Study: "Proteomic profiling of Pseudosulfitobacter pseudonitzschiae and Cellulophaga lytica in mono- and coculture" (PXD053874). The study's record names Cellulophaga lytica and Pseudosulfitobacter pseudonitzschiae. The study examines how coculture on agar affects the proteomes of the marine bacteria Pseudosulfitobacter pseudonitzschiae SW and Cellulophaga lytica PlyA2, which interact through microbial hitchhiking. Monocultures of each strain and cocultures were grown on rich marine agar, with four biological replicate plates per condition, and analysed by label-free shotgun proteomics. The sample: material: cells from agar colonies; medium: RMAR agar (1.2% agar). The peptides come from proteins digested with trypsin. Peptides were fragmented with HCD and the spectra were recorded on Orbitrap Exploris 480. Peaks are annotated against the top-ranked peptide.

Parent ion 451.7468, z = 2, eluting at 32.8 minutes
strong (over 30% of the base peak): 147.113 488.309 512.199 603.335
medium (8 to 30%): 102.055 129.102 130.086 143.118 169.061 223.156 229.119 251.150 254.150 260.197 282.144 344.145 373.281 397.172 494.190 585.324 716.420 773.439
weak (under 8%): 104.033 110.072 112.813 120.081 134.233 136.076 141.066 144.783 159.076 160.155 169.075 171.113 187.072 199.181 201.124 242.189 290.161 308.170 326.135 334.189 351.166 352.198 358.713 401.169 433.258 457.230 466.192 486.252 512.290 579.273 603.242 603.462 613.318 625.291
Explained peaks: 603.335 = y5 | 147.113 = y1 | 512.199 = b5-H2O | 488.309 = y4 | 260.197 = y2 | 344.145 = internal-LDD | 130.086 = y1-NH3 | 716.420 = y6 | 169.061 = b2-H2O | 129.102 = y1-H2O | 373.281 = y3 | 773.439 = y7 | 282.144 = b3-H2O | 102.055 = a1 | 397.172 = b4-H2O | 143.118 = internal-GL-CO | 585.324 = y5-H2O | 229.119 = internal-LD | 457.230 = internal-LDDL | 358.713 = y6 2+ | 201.124 = internal-LD-CO | 187.072 = b2 | 171.113 = internal-GL | 401.169 = internal-GLDD | 242.189 = y2-H2O | 159.076 = a2
Interpretation: EGLDDLLK (secure)
PTMs: none
Formula: C39H67N9O15
Mass error: +3.7 ppm
Intensity explained: 77%
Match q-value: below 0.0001
From protein: Trk system potassium uptake protein TrkA (Celly_0645, F0RB78)
Location: 216-223
Organism: Cellulophaga lytica
Residues the ladder does not order: none